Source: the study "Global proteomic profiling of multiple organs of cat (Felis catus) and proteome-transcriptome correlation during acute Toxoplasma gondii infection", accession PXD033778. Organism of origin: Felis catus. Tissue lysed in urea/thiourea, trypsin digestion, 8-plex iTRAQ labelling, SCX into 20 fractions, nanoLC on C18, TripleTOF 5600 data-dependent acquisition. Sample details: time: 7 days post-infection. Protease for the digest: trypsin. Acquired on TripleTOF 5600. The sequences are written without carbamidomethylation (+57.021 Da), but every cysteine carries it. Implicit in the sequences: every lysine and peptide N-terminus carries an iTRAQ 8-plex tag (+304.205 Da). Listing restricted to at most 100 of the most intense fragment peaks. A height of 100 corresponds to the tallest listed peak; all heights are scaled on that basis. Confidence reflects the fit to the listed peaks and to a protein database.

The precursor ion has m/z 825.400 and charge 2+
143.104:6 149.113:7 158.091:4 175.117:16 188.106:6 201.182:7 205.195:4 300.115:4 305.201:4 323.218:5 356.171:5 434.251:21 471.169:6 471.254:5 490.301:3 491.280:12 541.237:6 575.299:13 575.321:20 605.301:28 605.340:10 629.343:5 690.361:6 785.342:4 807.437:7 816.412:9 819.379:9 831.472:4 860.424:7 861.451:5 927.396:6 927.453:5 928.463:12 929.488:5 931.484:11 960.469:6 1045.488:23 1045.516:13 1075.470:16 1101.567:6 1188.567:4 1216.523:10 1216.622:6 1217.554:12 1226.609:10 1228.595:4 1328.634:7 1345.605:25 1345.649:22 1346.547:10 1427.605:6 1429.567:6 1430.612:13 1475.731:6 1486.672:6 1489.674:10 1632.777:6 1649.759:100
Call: EGNPEEDLTADR
Estimated confidence: near certain, 99%
Bond coverage: 8 of 11 | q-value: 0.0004 | Protein match: Gelsolin-like domain-containing protein (CAPG, A0ABI7W0S4) | Order not fixed by the main ion series: P4-E5, T9-D11
Fragment matches: 158.091 y(1)-NH3, 175.117 y(1), 434.251 b(1), 471.169 internal PEED, 491.280 b(2), 575.321 y(5), 819.379 y(7), 960.469 b(6), 1045.488 y(9), 1075.470 b(7), 1188.567 b(8), 1216.523 y(11)